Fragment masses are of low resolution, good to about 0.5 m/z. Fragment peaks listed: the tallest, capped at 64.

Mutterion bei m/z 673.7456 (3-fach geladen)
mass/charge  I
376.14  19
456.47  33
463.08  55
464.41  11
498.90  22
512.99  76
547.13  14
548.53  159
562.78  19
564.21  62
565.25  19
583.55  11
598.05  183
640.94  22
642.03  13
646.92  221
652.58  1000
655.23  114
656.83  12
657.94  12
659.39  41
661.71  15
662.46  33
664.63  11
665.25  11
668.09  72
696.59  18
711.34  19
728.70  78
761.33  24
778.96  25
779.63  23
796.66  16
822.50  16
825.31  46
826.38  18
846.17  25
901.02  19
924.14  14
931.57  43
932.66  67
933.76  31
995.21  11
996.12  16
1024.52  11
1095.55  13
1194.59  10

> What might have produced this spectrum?
[+229.1629]-NK[+229.1629]PLIAVNM[+15.9949]TSK[+229.1629] - 0.99

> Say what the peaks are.
456.47 -> b4^2; 512.99 -> b5^2; 548.53 -> b6^2; 564.21 -> y3; 565.25 -> y3 iso1; 598.05 -> b7^2; 655.23 -> b8^2; 728.70 -> b9^2; 778.96 -> b10^2; 825.31 -> y5; 826.38 -> y5 iso1

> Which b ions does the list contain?
b4, b5, b6, b7, b8, b9 and b10.

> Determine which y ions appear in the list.
y3 and y5.

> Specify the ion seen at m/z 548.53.
The peak at m/z 548.53 comes from b6^2, that is, the first 6 residues (NKPLIA), charge 2+.